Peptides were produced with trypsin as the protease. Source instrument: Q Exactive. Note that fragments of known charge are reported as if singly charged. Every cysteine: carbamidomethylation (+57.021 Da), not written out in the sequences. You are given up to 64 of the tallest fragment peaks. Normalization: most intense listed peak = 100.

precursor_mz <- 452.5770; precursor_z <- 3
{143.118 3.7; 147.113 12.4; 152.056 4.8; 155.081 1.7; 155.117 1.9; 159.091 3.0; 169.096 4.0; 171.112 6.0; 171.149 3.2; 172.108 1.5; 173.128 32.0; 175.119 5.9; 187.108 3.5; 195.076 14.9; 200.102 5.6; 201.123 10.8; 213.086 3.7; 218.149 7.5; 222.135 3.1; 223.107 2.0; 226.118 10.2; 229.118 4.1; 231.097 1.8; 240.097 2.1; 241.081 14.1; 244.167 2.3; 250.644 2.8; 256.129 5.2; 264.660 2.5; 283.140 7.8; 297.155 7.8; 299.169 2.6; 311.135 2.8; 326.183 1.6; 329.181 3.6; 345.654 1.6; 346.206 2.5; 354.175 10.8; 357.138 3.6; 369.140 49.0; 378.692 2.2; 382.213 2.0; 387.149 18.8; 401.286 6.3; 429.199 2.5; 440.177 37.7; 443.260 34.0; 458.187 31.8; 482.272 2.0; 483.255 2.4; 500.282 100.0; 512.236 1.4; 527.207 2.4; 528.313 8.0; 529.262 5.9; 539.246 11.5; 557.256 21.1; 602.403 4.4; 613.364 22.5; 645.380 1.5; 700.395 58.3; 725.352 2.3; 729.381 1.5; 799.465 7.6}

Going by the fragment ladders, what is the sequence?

Precursor m/z 452.5770 at 3+ works out to 1354.709 Da neutral mass.

Starting from water plus a proton (19.018), the y series reads from the C-terminus:
y1 147.113: +128.095 = K
y2 218.149: +71.036 = A
y3 346.206: +128.057 = Q
y4 443.260: +97.054 = P
y5 500.282: +57.022 = G
y6 613.364: +113.082 = L/I
y7 700.395: +87.031 = S
y8 799.465: +99.070 = V
The gap from the last y ion to the whole peptide (MH+) is 556.25, which corresponds to residues left unassigned

The b-ion series, read from the N-terminus, with a start of 1.007 (one proton):
b? 387.149: +386.142 = residues left unassigned
b? 458.187: +71.038 = A
b? 557.256: +99.069 = V

From these steps alone: <gap 386.142>AVVSLGPQAK. Leu and Ile weigh the same, so both are written L.

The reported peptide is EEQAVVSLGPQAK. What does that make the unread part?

The gap of 386.142 is EEQ, calculated 386.144.
The whole peptide comes to 1354.709 Da, against 1354.709 measured.

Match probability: 0.99
Assigned peaks: 500.282 is y5, 700.395 is y7, 369.140 is b3-H2O, 440.177 is b4-H2O, 443.260 is y4, 458.187 is b4, 613.364 is y6, 557.256 is b5, 387.149 is b3, 241.081 is b2-H2O, 147.113 is y1, 539.246 is b5-H2O, 354.175 is internal-GPQA, 201.123 is y2-NH3, 226.118 is internal-PQ, 283.140 is internal-GPQ, 297.155 is internal-PQA, 799.465 is y8, 218.149 is y2, 171.112 is internal-AV, 529.262 is a5, 200.102 is internal-QA, 169.096 is internal-VS-H2O, 143.118 is internal-AV-CO, 329.181 is y3-NH3, 187.108 is internal-VS, 222.135 is y4(2+), 250.644 is y5(2+), 299.169 is internal-QAV, 346.206 is y3, 483.255 is y5-NH3, 725.352 is b7-H2O, 231.097 is a2, 155.081 is internal-GP, 172.108 is internal-QA-CO